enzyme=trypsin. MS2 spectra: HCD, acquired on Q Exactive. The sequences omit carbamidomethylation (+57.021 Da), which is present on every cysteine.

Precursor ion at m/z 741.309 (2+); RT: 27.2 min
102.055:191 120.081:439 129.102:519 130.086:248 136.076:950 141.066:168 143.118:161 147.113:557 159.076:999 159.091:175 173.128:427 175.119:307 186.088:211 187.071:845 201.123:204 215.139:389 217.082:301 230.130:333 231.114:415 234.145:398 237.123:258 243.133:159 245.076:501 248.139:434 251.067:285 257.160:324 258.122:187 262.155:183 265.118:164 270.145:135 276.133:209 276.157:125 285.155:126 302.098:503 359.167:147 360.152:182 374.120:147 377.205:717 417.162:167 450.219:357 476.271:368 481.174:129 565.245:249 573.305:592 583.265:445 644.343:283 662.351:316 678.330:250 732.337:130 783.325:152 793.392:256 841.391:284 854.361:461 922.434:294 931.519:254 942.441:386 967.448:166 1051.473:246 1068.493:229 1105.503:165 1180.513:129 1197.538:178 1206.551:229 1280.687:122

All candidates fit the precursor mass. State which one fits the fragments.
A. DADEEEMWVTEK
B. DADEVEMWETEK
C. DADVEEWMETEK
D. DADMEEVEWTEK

A fits best.

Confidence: 0.99
Peak labels:
147.113,y1
276.157,y2
377.205,y3
476.271,y4
662.351,y5
793.392,y6
922.434,y7
1051.473,y8
1180.513,y9
187.071,b2
302.098,b3
129.102,y1-H2O
130.086,y1-NH3
644.343,y5-H2O
159.076,a2
374.120,DEE internal
102.055,immonium E
159.091,immonium W